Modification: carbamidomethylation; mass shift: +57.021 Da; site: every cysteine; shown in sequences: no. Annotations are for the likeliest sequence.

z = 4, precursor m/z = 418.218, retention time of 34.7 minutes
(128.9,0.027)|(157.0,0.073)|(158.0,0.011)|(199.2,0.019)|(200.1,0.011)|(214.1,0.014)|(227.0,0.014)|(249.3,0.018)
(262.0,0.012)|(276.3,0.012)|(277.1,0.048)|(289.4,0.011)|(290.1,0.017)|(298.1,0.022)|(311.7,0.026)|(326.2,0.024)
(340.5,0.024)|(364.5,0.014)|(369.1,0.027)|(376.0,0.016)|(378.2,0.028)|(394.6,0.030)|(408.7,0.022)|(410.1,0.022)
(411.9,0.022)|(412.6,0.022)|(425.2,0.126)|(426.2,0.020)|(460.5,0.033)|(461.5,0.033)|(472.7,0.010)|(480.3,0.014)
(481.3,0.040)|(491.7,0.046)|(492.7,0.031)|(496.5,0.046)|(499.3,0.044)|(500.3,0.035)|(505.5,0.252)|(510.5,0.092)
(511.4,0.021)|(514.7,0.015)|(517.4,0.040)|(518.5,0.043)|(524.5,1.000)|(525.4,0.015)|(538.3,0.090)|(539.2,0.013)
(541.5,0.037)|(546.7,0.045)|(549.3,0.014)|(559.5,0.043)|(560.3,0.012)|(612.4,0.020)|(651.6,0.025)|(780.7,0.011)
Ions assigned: 425.2 (y(3)) | 426.2 (y(3) 13C) | 460.5 (y(7)^2) | 505.5 (y(13)^3) | 510.5 (b(10)^2) | 524.5 (y(14)^3) | 538.3 (y(4)) | 539.2 (y(4) 13C) | 651.6 (y(5))
Plausible peptides: {"VGGVEHATMHLLYSR": 0.99}
Chemical formula: C73H116N22O21S
Monoisotopic mass: 1668.8406 Da
Matched intensity: 58%
Protein's organism: Cutibacterium granulosum
Specificity: one end was not made by the enzyme

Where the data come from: Species sampled: Cutibacterium granulosum DSM 20700. The sample was digested using trypsin. Fragmentation: CID; instrument: Orbitrap Fusion Lumos. Low-resolution MS/MS; allow 0.5 m/z on fragment masses.